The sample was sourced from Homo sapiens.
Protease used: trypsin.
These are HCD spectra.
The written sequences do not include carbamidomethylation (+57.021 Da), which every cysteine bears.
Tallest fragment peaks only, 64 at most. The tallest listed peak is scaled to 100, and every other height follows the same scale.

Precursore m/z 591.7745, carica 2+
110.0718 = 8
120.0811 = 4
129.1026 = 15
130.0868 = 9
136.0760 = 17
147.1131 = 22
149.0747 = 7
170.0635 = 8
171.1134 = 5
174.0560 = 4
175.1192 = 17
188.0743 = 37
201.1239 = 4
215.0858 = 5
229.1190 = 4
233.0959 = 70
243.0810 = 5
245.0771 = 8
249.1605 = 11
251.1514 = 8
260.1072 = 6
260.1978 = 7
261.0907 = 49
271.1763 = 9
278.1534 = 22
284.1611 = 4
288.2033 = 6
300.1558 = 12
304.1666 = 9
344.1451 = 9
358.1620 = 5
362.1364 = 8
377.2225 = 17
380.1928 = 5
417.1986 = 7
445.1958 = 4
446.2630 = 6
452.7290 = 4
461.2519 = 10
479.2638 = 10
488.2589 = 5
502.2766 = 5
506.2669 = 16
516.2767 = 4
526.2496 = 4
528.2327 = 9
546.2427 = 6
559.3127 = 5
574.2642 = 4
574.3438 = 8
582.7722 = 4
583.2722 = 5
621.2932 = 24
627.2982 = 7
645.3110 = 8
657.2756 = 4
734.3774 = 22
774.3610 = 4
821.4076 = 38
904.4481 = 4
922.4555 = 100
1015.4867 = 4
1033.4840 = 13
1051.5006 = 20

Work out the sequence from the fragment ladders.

The precursor's neutral mass is 1181.534 Da, given m/z 591.7745 and charge 2+.

Beginning at water plus a proton (19.018), read the y ions from the C-terminus:
y1 147.1131: +128.0953 = K
y2 278.1534: +131.0403 = M
y3 377.2225: +99.0691 = V
y4 506.2669: +129.0444 = E
y5 621.2932: +115.0263 = D
y6 734.3774: +113.0842 = L/I
y7 821.4076: +87.0302 = S
y8 922.4555: +101.0479 = T
y9 1051.5006: +129.0451 = a mass that would fit E
From the last y ion to the whole peptide (MH+): 131.04 = M

The b-ion series, read from the N-terminus, with a start of 1.007 (one proton):
b2 261.0907: +260.0834 = a gap consistent with E + M
b3 362.1364: +101.0457 = T

That gives M(129.0451 Da)TSLDEVMK; these steps do not settle the rest. L stands for leucine or isoleucine, which have the same mass.

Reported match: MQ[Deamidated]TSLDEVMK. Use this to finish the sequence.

Q[Deamidated] accounts for the 129.0451 gap (calc. 129.043).
The peptide's calculated mass is 1181.531 Da.

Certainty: high, 99%
Fragment matches: y8 = 922.46, a2 = 233.10, b2 = 261.09, y7 = 821.41, y5 = 621.29, y6 = 734.38, y1 = 147.11, y2 = 278.15, y9 = 1051.50, y3 = 377.22, y4 = 506.27, y1-H2O = 129.10, y9-H2O = 1033.48, DEV internal = 344.15, y1-NH3 = 130.09, DE internal = 245.08, b3 = 362.14, TSLD internal = 417.20, b2-H2O = 243.08, precursor-H2O++ 13C = 583.27, y4-H2O = 488.26, LDE internal = 358.16, SLDE internal = 445.20, SL internal = 201.12, y8-H2O = 904.45, precursor-H2O++ = 582.77, LD internal = 229.12, y9++ = 526.25, y8-H2O++ = 452.73